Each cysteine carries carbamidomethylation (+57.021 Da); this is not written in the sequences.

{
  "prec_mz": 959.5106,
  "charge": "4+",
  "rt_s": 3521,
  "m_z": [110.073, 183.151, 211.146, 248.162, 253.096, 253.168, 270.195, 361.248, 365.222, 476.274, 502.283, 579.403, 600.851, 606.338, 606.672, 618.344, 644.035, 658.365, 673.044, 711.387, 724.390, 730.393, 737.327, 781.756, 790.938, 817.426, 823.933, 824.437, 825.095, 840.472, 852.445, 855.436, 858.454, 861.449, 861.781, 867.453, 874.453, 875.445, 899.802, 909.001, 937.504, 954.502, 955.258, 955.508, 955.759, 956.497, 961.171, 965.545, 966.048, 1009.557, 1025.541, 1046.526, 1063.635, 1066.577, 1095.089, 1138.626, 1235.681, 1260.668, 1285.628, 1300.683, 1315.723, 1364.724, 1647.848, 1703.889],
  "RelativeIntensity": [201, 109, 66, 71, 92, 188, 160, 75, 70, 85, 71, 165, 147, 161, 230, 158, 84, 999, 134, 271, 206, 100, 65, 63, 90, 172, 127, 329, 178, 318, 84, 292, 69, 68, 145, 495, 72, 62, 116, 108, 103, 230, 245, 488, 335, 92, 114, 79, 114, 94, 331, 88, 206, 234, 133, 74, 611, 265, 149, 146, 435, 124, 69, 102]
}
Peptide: LRPVLPTQSAHDPPAVHLSN[Deamidated]GPGQEPIAVMTFDLTK (0.99)
Molecular formula: C171H272N46O52S | Monoisotopic mass: 3833.9774 Da | Precursor error: +9.3 ppm | Matched intensity: 86% | Observed mass: 3834.013 Da | Order taken from the database: L1-R2, P3-L5, P6-A10, P13-A15, P22-G23, T31-F32, T35-K36
Labelled peaks:
ion	m/z
y2	248.162
y3	361.248
y4	476.274
y6	724.390
y7	855.436
y8	954.502
y9	1025.541
y10	1138.626
y11	1235.681
y11++	618.344
y12	1364.724
y15++	823.933
y16	1703.889
y16++	852.445
b2	270.195
b5	579.403
b10	1063.635
b11++	600.851
b12	1315.723
b12++	658.365
b15++	790.938
b16++	840.472
b17++	909.001
b17+++	606.338
b18++	965.545
b18+++	644.035
b19+++	673.044
b20++	1066.577
b20+++	711.387
b21++	1095.089
b21+++	730.393
b23+++	781.756
b24+++	824.437
b25++	1300.683
b25+++	867.453
b26+++	899.802
b27+++	937.504
b28+++	961.171
b2-NH3	253.168
p-NH3++++	955.258
internal-LP-CO	183.151
internal-LP	211.146
internal-HD	253.096
internal-PPAV	365.222
internal-PPAVH	502.283
H immonium	110.073
b17+++ isotope	606.672
p-NH3++++ isotope	955.508
p-NH3++++ 2nd isotope	955.759
b18++ isotope	966.048

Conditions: Sample organism: Homo sapiens. Fragment ions were generated by HCD.